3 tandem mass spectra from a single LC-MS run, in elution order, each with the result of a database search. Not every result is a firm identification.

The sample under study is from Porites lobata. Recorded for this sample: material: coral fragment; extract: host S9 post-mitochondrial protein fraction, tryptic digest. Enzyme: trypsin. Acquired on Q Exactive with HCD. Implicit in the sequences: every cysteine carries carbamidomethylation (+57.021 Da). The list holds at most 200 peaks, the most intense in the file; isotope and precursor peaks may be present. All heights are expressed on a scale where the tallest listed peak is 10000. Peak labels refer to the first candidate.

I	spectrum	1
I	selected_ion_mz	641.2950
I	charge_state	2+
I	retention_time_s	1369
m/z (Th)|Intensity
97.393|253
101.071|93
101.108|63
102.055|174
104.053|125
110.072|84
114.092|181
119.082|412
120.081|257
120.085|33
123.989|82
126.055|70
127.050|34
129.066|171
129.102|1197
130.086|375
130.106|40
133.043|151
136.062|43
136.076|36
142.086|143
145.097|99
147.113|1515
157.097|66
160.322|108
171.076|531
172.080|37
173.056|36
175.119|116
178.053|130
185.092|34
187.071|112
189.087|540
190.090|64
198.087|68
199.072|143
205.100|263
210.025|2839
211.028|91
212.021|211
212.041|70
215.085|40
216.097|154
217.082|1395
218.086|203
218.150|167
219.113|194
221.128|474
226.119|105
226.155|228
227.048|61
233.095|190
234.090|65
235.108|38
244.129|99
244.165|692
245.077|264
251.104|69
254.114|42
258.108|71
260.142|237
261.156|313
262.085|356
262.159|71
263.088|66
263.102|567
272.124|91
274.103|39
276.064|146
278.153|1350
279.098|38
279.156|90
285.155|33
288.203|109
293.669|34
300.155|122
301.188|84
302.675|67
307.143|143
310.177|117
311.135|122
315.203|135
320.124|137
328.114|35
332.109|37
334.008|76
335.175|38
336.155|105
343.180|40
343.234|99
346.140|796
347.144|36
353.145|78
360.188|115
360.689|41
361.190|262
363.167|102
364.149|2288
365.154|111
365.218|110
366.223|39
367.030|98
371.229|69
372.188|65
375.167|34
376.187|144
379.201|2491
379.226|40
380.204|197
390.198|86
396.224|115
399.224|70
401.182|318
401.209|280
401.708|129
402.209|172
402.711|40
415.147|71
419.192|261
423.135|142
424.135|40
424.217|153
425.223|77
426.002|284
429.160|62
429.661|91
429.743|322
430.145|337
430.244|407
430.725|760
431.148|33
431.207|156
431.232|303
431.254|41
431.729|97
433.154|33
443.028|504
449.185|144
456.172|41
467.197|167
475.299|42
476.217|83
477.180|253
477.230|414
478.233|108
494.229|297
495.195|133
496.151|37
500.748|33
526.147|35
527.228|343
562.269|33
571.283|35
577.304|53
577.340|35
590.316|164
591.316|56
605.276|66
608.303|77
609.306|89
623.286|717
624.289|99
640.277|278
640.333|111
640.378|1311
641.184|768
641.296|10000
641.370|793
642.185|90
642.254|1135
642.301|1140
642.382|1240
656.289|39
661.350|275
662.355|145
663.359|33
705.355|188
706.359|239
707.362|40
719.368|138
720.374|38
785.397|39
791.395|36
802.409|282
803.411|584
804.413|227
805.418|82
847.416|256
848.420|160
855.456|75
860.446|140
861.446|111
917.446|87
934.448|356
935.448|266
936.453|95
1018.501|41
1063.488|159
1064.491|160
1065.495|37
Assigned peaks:
| m/z | ion |
|---|---|
| 101.108 | immonium K |
| 102.055 | immonium E |
| 129.102 | y1-H2O |
| 130.086 | y1-NH3 |
| 130.106 | y1-H2O isotope |
| 147.113 | y1 |
| 189.087 | a2 |
| 190.090 | a2 isotope |
| 199.072 | b2-H2O |
| 217.082 | b2 |
| 218.086 | b2 isotope |
| 244.129 | y2-NH3 |
| 261.156 | y2 |
| 262.159 | y2 isotope |
| 328.114 | b3-H2O |
| 372.188 | y3-H2O |
| 390.198 | y3 |
| 415.147 | b4-H2O |
| 433.154 | b4 |
| 477.230 | y4 |
| 478.233 | y4 isotope |
| 590.316 | y5 |
| 591.316 | y5 isotope |
| 661.350 | y6 |
| 662.355 | y6 isotope |
| 663.359 | y6 2nd isotope |
| 847.416 | y8 |
| 848.420 | y8 isotope |
| 934.448 | y9 |
| 935.448 | y9 isotope |
| 936.453 | y9 2nd isotope |
| 1063.488 | y10 |
| 1064.491 | y10 isotope |
| 1065.495 | y10 2nd isotope |
Call: TDESGEALSENK at M+2
P(correct): 90%
Other possibilities: none
Protein's organism: Porites lobata

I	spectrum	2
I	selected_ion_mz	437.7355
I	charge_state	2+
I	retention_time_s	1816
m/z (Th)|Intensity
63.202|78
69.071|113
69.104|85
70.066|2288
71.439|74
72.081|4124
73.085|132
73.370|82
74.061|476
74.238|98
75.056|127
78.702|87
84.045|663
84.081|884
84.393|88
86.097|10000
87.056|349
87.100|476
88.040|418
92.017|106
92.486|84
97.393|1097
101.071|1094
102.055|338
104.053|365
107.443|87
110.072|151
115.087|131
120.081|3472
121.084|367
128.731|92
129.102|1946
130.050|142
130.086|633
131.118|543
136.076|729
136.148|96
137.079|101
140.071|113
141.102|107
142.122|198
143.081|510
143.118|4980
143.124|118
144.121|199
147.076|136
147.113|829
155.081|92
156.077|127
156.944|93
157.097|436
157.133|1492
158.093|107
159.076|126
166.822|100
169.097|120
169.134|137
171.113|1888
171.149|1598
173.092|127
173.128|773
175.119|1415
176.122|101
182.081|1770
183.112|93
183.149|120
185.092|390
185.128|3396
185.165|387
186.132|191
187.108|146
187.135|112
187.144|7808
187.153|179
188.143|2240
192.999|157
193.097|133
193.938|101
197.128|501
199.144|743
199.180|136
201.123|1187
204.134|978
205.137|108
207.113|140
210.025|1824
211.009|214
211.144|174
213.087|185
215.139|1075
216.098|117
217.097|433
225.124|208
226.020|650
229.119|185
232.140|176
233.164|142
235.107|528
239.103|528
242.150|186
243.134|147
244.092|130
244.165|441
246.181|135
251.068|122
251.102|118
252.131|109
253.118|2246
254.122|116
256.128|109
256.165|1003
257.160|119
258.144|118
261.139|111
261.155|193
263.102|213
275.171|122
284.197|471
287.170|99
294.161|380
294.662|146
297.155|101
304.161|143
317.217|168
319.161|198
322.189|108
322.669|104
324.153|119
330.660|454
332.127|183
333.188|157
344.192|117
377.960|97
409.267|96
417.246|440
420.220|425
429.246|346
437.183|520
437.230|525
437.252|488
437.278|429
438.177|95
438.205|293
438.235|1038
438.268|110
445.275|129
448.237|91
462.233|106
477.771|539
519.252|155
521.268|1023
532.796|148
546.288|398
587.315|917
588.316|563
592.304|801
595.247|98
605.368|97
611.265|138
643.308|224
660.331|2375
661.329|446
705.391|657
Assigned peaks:
| m/z | ion |
|---|---|
| 74.061 | a1 |
| 84.045 | immonium E-H2O |
| 86.097 | immonium L/I |
| 87.056 | immonium N |
| 87.100 | immonium L/I isotope |
| 102.055 | immonium E |
| 158.093 | y1-NH3 |
| 175.119 | y1 |
| 176.122 | y1 isotope |
| 187.144 | a2 |
| 197.128 | b2-H2O |
| 215.139 | b2 |
| 304.161 | y2 |
| 417.246 | y3 |
| 546.288 | y4 |
| 643.308 | y5-NH3 |
| 660.331 | y5 |
| 661.329 | y5 isotope |
Call: TLNELER
P(correct): 60%
Other possibilities: none

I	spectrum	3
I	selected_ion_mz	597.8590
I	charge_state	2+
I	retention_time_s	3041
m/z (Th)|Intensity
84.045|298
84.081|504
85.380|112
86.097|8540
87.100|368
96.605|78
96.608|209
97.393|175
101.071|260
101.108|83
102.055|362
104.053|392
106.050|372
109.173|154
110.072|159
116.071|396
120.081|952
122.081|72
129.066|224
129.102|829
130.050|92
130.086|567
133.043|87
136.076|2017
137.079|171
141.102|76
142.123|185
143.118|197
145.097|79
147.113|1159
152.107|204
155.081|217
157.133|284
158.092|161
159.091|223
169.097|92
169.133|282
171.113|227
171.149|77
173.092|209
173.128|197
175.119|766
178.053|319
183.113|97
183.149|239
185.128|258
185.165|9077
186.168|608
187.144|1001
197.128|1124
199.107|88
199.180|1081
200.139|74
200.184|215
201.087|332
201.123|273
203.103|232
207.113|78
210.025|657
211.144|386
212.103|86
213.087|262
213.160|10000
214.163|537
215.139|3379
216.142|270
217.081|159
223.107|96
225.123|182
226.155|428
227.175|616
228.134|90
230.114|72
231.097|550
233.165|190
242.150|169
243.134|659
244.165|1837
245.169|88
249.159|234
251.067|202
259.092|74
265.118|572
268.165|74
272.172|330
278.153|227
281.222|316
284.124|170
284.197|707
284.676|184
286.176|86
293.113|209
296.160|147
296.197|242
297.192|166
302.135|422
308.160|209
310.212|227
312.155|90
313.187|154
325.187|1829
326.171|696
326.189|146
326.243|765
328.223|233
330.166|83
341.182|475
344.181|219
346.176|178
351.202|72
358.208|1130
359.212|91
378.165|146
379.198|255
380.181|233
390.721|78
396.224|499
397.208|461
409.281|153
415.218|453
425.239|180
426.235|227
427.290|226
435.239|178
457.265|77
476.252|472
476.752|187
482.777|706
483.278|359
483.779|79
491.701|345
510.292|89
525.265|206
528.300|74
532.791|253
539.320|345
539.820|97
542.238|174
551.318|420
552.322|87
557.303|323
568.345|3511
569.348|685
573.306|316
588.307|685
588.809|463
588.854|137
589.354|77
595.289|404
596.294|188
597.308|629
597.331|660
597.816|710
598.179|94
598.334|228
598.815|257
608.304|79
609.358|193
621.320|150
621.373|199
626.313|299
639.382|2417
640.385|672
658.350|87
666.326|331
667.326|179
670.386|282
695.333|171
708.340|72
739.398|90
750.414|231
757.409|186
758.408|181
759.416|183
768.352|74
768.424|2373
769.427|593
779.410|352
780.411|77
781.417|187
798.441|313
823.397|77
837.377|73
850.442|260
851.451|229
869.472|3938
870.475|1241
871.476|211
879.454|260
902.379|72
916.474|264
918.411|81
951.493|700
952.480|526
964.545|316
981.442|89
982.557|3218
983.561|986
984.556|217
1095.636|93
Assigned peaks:
| m/z | ion |
|---|---|
| 84.045 | immonium E-H2O |
| 84.081 | immonium K-NH3 |
| 86.097 | immonium L/I |
| 87.100 | immonium L/I isotope |
| 101.108 | immonium K |
| 102.055 | immonium E |
| 129.102 | y1-H2O |
| 130.086 | y1-NH3 |
| 141.102 | int(AP-CO) |
| 147.113 | y1 |
| 169.097 | int(AP) |
| 173.092 | int(EA-CO) |
| 183.149 | int(PL-CO) |
| 185.165 | a2 |
| 186.168 | a2 isotope |
| 187.144 | int(LT-CO) |
| 197.128 | int(LT-H2O) |
| 199.180 | int(LL-CO) |
| 200.139 | int(LN-CO) |
| 200.184 | int(LL-CO) isotope |
| 201.087 | int(EA) |
| 203.103 | int(TE-CO) |
| 211.144 | int(PL) |
| 212.103 | int(NP) |
| 213.087 | int(TE-H2O) |
| 213.160 | b2 |
| 214.163 | b2 isotope |
| 215.139 | int(LT) |
| 216.142 | int(LT) isotope |
| 226.155 | y2-H2O |
| 227.175 | int(LL) |
| 228.134 | int(LN) |
| 231.097 | int(TE) |
| 244.165 | y2 |
| 245.169 | y2 isotope |
| 284.124 | int(TEA-H2O) |
| 284.676 | y5 2+ |
| 302.135 | int(TEA) |
| 310.212 | int(LLT-H2O) |
| 325.187 | int(PLN) |
| 326.171 | int(LTE-H2O) |
| 326.189 | int(PLN) isotope |
| 326.243 | b3 |
| 328.223 | int(LLT) |
| 341.182 | y3-NH3 |
| 344.181 | int(LTE) |
| 358.208 | y3 |
| 359.212 | y3 isotope |
| 396.224 | int(APLN) |
| 409.281 | b4-H2O |
| 415.218 | int(LTEA) |
| 426.235 | y8-H2O 2+ |
| 427.290 | b4 |
| 435.239 | y8 2+ |
| 457.265 | int(LLTE) |
| 482.777 | y9-H2O 2+ |
| 483.278 | y9-H2O 2+ isotope |
| 483.779 | y9-H2O 2+ 2nd isotope |
| 539.320 | y10-H2O 2+ |
| 539.820 | y10-H2O 2+ isotope |
| 551.318 | y5-NH3 |
| 552.322 | y5-NH3 isotope |
| 568.345 | y5 |
| 569.348 | y5 isotope |
| 588.854 | precursor-H2O 2+ |
| 589.354 | precursor-H2O 2+ isotope |
| 609.358 | b6-H2O |
| 639.382 | y6 |
| 640.385 | y6 isotope |
| 750.414 | y7-H2O |
| 768.424 | y7 |
| 769.427 | y7 isotope |
| 869.472 | y8 |
| 870.475 | y8 isotope |
| 871.476 | y8 2nd isotope |
| 964.545 | y9-H2O |
| 982.557 | y9 |
| 983.561 | y9 isotope |
| 984.556 | y9 2nd isotope |
| 1095.636 | y10 |
Call: VLLTEAPLNPK
P(correct): 99%
Other possibilities: none